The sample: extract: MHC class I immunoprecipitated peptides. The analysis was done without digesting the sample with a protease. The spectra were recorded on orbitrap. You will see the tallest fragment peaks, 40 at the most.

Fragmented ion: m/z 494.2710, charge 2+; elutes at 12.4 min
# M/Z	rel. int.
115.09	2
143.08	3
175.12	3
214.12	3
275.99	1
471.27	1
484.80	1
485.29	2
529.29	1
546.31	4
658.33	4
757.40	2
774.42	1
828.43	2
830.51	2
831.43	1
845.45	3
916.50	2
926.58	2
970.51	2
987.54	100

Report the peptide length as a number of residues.
The peptide has 9 residues.

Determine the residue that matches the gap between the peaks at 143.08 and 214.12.
The match is alanine (A): gap 71.04, residue mass 71.04.

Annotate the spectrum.
y1 = 175.12; y4 = 546.31; y6 = 774.42; y7 = 845.45; y8 = 916.50; b2 = 143.08; b3 = 214.12; y4-NH3 = 529.29; y5-NH3 = 658.33; y6-NH3 = 757.40; y7-NH3 = 828.43; a2 = 115.09; precursor = 987.54

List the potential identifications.
AAAVEQRSR
Estimated confidence: 99%
Lower-ranked matches: nothing close

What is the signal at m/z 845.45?
m/z 845.45 is due to y7, that is, the last 7 residues (AVEQRSR), charge 1+.